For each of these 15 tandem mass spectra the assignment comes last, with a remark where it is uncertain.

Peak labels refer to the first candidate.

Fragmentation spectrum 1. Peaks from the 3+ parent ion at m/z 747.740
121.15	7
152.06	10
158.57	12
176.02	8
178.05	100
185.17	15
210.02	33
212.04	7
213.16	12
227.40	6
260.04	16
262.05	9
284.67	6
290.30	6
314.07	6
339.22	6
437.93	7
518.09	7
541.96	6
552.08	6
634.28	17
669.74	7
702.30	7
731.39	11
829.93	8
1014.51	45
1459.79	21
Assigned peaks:
1014.51,y19^2
1459.79,y13
185.17,a2
213.16,b2
829.93,y15^2
Possible identities: {"VLSGPQAQPAGDKAEFIEKVR at M+1": 0.60}

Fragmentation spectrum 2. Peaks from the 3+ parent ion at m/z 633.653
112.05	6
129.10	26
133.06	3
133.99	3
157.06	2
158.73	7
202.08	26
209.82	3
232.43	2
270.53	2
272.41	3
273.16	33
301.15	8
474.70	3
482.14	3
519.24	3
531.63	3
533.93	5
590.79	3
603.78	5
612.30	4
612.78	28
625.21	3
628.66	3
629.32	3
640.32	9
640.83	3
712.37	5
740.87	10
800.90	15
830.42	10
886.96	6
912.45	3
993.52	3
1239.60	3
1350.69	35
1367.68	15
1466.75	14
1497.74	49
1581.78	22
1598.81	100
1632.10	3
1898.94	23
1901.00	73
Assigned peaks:
1598.81,y14
1497.74,y13
1350.69,y12
273.16,a4
202.08,b3
1898.94,parent
1581.78,y14-17
830.42,b9-17
740.87,y13-17^2
640.32,y11^2
301.15,b4
712.37,y6
133.06,y1
Possible identities: {"SGGVTFAARPQDHSQKVN": 0.90}

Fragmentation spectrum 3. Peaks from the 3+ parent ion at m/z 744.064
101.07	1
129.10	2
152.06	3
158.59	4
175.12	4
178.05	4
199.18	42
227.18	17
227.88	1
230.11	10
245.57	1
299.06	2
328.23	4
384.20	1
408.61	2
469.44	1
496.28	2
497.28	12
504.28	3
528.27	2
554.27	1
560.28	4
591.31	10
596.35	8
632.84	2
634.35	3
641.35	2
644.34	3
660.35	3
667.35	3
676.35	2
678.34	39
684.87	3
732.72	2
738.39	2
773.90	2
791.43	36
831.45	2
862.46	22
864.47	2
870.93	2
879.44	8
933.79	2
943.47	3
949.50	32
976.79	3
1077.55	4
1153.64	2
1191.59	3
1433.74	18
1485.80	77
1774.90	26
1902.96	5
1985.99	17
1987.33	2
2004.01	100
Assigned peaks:
2004.01,y18
199.18,a2
678.34,y6
791.43,y7
949.50,y9
1774.90,y16
862.46,y8
1433.74,y13
227.18,b2
1985.99,y18-18
591.31,y5
230.11,internal TQ
879.44,y16-17^2
1902.96,y17
1077.55,y10
328.23,b3
175.12,y1
660.35,y12^2
684.87,b12^2
943.47,y17-17^2
504.28,y4
1191.59,y11
667.35,b6-17
632.84,b11-17^2
1153.64,b10
676.35,b12-17^2
738.39,parent-17^3
641.35,b11^2
101.07,immonium Q
Possible identities: {"LITQNNINKNQSALSSSIER": 0.99}

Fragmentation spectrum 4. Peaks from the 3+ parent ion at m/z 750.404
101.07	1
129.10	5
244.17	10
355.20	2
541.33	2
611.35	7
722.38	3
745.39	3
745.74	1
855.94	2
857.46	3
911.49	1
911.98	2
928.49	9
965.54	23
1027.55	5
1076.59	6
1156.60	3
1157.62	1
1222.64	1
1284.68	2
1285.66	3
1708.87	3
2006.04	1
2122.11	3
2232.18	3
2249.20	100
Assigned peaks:
2249.20,parent
965.54,y9
244.17,y2
928.49,b10
611.35,y6
1076.59,y10-17
129.10,y1-18
1027.55,b11
857.46,b9
1708.87,y17
1156.60,b12
541.33,b5
1284.68,b13
355.20,y3-17
101.07,immonium Q
1222.64,y11
2006.04,b20
911.49,y18^2
Possible identities: {"KGEILGGMAAVEQPEKPAAQPK": 0.90}

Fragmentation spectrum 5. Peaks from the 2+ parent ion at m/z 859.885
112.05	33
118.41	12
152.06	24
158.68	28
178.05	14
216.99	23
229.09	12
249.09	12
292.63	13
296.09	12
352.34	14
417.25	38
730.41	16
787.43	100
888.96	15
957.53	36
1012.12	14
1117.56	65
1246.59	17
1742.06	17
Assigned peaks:
787.43,y7
1117.56,y10
417.25,y3
957.53,y9
1246.59,y11
730.41,y6
229.09,internal NN
Possible identities: {"DENNEC(cam)GIGDVVEIR": 0.90}

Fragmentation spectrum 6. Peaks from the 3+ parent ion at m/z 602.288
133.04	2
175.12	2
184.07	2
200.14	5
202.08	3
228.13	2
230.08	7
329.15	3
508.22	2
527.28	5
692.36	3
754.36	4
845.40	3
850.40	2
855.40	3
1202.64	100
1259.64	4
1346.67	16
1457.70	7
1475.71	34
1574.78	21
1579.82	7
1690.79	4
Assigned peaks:
1475.71,y12
1574.78,y13
1346.67,y11
230.08,b2
1457.70,y12-18
200.14,internal VQ-28
1259.64,y10
329.15,b3
202.08,a2
845.40,y14^2
175.12,y1
228.13,internal VQ
Possible identities: {"NDVESSVQEENLERR at M+1": 0.90}

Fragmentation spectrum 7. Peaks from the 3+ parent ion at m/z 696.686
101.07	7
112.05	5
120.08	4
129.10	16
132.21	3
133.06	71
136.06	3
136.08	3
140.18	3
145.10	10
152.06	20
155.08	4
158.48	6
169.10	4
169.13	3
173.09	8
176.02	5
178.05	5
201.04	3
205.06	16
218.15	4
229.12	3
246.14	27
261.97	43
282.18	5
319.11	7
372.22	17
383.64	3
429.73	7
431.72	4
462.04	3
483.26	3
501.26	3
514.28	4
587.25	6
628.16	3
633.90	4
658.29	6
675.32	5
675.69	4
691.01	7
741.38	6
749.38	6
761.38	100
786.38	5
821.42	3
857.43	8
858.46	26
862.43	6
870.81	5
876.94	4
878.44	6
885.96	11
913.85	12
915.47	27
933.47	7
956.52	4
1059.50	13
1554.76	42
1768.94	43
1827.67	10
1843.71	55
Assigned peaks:
761.38,b15-17^2
1768.94,y17
915.47,y9
858.46,y8
205.06,b2
129.10,y1-18
1059.50,b10
429.73,y8^2
933.47,y18-17^2
319.11,b3
862.43,b17-17^2
218.15,y2
Possible identities: {"M(ox)GNPGRLTTDIGPVIDSEAK at M+1": 0.75}

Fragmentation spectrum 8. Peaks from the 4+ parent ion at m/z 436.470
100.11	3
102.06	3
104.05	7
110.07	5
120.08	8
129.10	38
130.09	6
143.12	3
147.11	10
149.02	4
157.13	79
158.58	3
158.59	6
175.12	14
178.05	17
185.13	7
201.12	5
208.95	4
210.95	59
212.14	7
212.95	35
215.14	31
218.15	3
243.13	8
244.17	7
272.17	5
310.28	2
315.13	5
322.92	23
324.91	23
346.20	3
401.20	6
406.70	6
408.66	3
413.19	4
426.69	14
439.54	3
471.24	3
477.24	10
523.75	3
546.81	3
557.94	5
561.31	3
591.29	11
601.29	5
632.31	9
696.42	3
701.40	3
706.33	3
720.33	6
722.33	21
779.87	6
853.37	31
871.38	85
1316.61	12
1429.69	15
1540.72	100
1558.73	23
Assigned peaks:
1540.72,y13-18
157.13,a2
129.10,y1-18
215.14,internal IE-28
1558.73,y13
722.33,y6
1429.69,y12
1316.61,y11
591.29,y5
147.11,y1
477.24,y4
243.13,internal IE
185.13,b2
104.05,immonium M
130.09,y1-17
779.87,y13^2
401.20,y10^3
110.07,immonium H
557.94,y14^3
601.29,y10^2
201.12,y2-17
523.75,y9-18^2
218.15,y2
439.54,y11^3
102.06,immonium E
Possible identities: {"AIELDHDKVMNMQAK": 0.99}

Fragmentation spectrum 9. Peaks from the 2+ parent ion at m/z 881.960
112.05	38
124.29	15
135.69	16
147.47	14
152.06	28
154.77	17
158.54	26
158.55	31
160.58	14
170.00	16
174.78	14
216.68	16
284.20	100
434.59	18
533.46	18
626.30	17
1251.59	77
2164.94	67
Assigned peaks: -
Possible identities: unassigned

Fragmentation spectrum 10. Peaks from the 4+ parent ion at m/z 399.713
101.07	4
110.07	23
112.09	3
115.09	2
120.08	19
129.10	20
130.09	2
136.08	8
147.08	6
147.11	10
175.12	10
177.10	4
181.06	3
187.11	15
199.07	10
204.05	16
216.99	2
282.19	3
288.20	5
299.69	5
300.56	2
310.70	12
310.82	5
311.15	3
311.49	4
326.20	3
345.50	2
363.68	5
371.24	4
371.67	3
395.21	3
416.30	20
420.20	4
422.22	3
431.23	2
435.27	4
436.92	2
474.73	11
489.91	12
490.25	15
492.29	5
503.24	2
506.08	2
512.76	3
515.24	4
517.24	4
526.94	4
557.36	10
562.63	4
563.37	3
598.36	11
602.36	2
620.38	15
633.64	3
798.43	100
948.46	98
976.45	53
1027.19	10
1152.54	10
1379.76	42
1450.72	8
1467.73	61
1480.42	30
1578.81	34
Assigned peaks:
948.46,a8
976.45,b8
110.07,immonium H
416.30,y3
129.10,y1-18
120.08,immonium F
620.38,y5
310.70,y5^2
147.11,y1
101.07,immonium Q
517.24,b9^2
420.20,b7^2
395.21,parent-18^4
563.37,y4
112.09,immonium R-17
282.19,y4^2
371.67,b6^2
130.09,y1-17
Possible identities: {"C(pyrocam)RQTGRPHGFLRK": 0.65}

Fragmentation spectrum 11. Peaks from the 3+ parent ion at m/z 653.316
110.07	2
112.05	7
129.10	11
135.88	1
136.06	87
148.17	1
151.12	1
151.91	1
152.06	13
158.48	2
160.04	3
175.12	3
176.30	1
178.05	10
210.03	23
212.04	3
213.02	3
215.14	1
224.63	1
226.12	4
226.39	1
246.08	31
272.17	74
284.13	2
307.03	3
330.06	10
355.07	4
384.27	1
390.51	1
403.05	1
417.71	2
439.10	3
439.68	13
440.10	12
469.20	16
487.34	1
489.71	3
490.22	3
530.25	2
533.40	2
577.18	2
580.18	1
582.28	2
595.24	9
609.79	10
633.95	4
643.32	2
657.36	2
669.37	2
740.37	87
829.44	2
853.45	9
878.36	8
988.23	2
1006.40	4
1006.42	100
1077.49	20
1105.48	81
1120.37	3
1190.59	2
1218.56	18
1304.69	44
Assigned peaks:
1006.42,b9
740.37,y6
1105.48,b10
272.17,y2
1077.49,a10
1218.56,b11
469.20,internal PQQD
439.68,b8^2
609.79,b11^2
595.24,b5
853.45,y7
878.36,b8
226.12,internal PQ
175.12,y1
110.07,immonium H
Possible identities: {"C(pyrocam)GTRHPADQVIPQQDPR": 0.70}

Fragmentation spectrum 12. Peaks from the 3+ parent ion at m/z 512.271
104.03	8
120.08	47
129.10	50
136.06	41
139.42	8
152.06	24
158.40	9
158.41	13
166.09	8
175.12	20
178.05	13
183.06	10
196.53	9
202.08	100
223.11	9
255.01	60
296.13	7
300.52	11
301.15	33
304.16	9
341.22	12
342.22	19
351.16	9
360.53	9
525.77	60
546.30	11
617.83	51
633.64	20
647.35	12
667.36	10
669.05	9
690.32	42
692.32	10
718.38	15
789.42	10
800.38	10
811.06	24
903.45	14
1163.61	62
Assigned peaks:
202.08,b2
1163.61,y11
525.77,y10^2
617.83,y12^2
120.08,immonium F
301.15,b3
175.12,y1
718.38,y7
903.45,y9
647.35,y6
546.30,y5
789.42,y8
800.38,b8-17
667.36,y13^2
Possible identities: {"SNVAIFNAATGKADR": 0.99}

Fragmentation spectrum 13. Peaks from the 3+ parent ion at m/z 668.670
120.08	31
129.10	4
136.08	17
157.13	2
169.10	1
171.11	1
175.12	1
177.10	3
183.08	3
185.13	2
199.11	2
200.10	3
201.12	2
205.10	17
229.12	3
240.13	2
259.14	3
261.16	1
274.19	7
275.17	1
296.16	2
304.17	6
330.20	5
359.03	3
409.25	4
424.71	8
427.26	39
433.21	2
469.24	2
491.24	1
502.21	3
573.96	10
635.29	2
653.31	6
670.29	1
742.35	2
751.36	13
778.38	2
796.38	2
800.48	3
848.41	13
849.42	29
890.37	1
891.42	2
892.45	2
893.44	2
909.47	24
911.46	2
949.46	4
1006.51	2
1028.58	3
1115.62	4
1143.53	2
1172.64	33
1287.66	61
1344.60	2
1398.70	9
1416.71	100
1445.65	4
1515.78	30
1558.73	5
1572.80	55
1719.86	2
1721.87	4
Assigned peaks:
120.08,immonium F
330.20,y3-17
1558.73,y15
129.10,y1-18
1445.65,y14
185.13,b2
1344.60,y13
796.38,y8-17
157.13,a2
Possible identities: {"LAFLITSDEEASAHNGTVK at M+1": 0.35, "LAFLITSDEEASAHN(deam)GTVK": 0.20}
The 1 Da shift has two readings: isotope or deamidation.

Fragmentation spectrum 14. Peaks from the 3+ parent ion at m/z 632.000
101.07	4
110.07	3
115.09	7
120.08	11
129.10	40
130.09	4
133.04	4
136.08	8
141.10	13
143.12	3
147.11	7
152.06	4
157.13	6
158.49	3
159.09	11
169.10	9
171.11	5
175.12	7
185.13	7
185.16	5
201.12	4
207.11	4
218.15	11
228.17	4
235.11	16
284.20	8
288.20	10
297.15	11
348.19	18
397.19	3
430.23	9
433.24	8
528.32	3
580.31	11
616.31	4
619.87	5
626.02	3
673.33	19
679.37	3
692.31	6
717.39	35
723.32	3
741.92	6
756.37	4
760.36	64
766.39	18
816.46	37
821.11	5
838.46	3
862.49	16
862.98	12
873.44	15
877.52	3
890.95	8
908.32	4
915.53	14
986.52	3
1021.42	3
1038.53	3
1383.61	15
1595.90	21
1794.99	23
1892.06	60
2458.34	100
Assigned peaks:
129.10,y1-18
766.39,y6
1383.61,y11
120.08,immonium F
159.09,immonium W
580.31,y5
433.24,y4
890.95,y15^2
284.20,b3
147.11,y1
692.31,y11^2
171.11,b2
130.09,y1-17
756.37,y12^2
143.12,a2
Possible identities: {"LGIVKPW(diox)NSTWFANTK": 0.70}

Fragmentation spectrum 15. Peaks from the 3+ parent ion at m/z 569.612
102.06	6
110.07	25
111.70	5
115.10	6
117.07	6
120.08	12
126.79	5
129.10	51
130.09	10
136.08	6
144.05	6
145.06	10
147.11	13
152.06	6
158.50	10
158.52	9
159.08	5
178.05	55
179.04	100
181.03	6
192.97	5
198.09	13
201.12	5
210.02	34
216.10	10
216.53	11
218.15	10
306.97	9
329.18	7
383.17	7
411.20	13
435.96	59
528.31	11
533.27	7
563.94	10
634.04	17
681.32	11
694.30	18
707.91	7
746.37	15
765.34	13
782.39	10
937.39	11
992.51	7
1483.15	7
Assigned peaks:
129.10,y1-18
694.30,y5
746.37,y13^2
147.11,y1
198.09,b3-18
765.34,y6
528.31,b6
937.39,y8
563.94,parent-17^3
145.06,b2
216.10,b3
218.15,y2
130.09,y1-17
329.18,b4
383.17,y6^2
102.06,immonium E
117.07,a2
201.12,y2-17
Possible identities: {"GSALKALEGDAEW(diox)EAK": 0.60}

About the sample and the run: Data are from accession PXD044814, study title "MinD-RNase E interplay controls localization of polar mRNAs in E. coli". The sample was prepared from Escherichia coli. The peptides result from digestion with trypsin. The instrument in this experiment was Q Exactive Plus. Peaks come from MaxQuant's processed lists, in which most multiply charged fragments are given as 1+.